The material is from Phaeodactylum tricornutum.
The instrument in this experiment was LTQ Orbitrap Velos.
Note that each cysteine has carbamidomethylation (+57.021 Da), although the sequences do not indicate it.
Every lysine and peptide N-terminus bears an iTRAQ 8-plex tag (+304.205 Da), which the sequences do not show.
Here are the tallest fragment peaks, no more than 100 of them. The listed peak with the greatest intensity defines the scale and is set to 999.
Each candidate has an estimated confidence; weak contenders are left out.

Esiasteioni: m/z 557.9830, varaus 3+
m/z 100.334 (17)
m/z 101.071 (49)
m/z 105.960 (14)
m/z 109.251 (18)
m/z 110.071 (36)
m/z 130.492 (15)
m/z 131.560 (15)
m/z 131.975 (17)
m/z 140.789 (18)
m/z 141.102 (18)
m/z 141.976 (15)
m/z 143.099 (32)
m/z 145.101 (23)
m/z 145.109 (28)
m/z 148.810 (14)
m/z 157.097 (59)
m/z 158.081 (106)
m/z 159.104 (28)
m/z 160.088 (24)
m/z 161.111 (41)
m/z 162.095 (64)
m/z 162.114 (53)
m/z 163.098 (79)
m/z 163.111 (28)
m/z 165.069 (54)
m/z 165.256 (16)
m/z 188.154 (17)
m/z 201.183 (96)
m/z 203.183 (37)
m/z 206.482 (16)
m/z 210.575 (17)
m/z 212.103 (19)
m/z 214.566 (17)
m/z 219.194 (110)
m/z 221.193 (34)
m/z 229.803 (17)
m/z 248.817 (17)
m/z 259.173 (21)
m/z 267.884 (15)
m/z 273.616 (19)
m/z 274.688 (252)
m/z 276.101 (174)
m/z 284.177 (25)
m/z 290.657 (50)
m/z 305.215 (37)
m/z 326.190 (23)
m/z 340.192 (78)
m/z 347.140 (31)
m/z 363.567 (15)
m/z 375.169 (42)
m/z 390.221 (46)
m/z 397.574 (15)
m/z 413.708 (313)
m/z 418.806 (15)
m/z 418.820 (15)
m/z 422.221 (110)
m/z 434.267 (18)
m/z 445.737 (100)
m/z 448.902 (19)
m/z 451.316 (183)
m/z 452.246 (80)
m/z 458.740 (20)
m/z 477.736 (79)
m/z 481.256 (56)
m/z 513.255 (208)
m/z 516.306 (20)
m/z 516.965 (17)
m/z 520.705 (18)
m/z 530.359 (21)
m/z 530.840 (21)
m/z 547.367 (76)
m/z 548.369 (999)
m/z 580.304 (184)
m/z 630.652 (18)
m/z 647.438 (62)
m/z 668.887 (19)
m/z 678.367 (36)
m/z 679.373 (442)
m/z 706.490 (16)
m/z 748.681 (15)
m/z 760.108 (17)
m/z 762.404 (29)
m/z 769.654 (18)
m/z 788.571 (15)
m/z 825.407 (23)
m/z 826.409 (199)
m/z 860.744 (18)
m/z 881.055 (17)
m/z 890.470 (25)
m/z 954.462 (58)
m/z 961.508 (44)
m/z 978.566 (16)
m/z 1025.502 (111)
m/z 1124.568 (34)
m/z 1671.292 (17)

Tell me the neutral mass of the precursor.
It is 1670.927 Da, since (m/z − 1.00728) × 3 gives that value.

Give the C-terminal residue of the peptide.
It is lysine (K).

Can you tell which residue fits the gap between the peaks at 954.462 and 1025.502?
The difference is 71.040, which corresponds to alanine (A), residue mass 71.037.

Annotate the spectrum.
451.316 (y1 +K), 548.369 (y2 +P), 274.688 (y2²⁺), 647.438 (y3 +V), 954.462 (b5), 1025.502 (b6 +A), 1124.568 (b7 +V), 530.359 (y2-H2O), 305.215 (cleaved tag)

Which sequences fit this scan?
1. ENVCFAVPK (confidence 99%)